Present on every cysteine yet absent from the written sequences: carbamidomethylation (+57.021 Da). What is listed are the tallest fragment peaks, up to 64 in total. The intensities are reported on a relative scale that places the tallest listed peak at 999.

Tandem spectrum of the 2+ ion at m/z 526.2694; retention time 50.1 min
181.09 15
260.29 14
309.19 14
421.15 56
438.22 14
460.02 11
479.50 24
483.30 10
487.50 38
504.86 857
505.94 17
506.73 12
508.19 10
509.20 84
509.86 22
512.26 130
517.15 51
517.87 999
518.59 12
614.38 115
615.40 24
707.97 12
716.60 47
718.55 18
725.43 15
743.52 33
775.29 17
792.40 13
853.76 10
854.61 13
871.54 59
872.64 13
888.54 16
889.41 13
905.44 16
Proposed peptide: [Carbamyl]-HQEPAWLK (confidence 90%)
Modified residues: carbamylation on the N-terminus
Calculated mass: 1050.5247 Da
Matched intensity: 12%
Backbone bonds with an ion: 5 of 7
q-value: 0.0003
Organism: Bacillus subtilis
Precursor neutral mass: 1050.524 Da
Residues the ladder does not order: P4-W6
Marked peaks:
* 260.29 = y2
* 421.15 = b3-NH3
* 614.38 = y5
* 615.40 = y5 13C
* 743.52 = y6
* 792.40 = b6
* 871.54 = y7
* 872.64 = y7 13C
* 905.44 = b7

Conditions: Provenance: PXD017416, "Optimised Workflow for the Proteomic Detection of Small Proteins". The sample derives from Bacillus subtilis subsp. subtilis str. 168. Recorded for this sample: strain: 168 trp+; material: cells; extract: Lys-C digest; method: LTQ Orbitrap Elite, CID. Fragmentation technique: CID. Fragment tolerance: 0.5 m/z.